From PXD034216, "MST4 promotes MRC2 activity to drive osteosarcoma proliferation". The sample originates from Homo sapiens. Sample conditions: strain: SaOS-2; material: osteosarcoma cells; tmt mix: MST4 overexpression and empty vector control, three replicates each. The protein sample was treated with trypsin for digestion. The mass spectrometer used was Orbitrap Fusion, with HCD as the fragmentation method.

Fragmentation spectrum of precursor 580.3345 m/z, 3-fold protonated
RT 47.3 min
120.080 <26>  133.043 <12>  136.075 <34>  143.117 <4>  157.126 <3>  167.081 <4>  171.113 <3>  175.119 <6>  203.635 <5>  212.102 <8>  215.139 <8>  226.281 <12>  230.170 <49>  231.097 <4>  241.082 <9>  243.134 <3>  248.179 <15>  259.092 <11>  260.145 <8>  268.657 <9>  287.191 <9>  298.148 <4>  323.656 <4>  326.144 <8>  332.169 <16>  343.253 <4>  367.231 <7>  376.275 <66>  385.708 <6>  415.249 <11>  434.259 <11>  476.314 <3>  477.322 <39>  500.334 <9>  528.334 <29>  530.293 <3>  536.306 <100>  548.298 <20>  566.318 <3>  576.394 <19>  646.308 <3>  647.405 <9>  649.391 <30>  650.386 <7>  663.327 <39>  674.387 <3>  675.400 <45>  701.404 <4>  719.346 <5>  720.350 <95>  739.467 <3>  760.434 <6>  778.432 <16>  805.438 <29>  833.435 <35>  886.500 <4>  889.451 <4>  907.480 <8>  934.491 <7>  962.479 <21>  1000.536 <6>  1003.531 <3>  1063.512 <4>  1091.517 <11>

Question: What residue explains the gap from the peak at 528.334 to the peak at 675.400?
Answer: The residue matching the gap of 147.066 is phenylalanine (F), residue mass 147.068.

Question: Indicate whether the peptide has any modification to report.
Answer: Yes, namely a TMT 6/10/11-plex tag on the N-terminus and a TMT 6/10/11-plex tag on K11.

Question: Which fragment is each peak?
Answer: {"y_1": 376.275, "y_2": 477.322, "y_3": 576.394, "b_2": 415.249, "b_3": 528.334, "b_4": 675.400, "b_6": 886.500, "b_7": 1000.536, "a_3": 500.334, "a_4": 647.405, "int(PNN)": 326.144, "Imm-F": 120.080, "Imm-Y": 136.075, "whole tag": 230.170}

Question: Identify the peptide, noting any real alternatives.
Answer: [+229.1629]-QGLFPNNYVTK[+229.1629]
Assignment confidence: near certain

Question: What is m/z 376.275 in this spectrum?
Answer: The peak at m/z 376.275 is assigned to y_1, which represents the last residue (K), charge 1+.